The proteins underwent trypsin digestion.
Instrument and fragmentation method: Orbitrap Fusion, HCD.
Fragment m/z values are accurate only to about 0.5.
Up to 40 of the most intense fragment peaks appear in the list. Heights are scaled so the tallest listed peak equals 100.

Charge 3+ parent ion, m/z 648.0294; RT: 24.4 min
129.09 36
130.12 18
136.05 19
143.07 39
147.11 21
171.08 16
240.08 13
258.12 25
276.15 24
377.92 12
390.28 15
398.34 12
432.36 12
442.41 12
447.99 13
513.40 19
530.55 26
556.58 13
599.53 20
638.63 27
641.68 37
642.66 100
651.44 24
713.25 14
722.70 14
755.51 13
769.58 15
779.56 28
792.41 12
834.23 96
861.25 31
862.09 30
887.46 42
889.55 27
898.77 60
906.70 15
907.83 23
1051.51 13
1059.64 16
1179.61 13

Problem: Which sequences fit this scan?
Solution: RLQKDLEGLSQRLEEK
Match probability: 99%

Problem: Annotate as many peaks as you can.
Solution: 147.11 is y1, 276.15 is y2, 889.55 is y7, 1059.64 is y9, 530.55 is y9^2, 651.44 is y11^2, 398.34 is b3, 377.92 is b6^2, 442.41 is b7^2, 713.25 is b12^2, 769.58 is b13^2, 513.40 is b13^3, 834.23 is b14^2, 556.58 is b14^3, 898.77 is b15^2, 599.53 is b15^3, 258.12 is y2-18, 129.09 is a1 or y1-18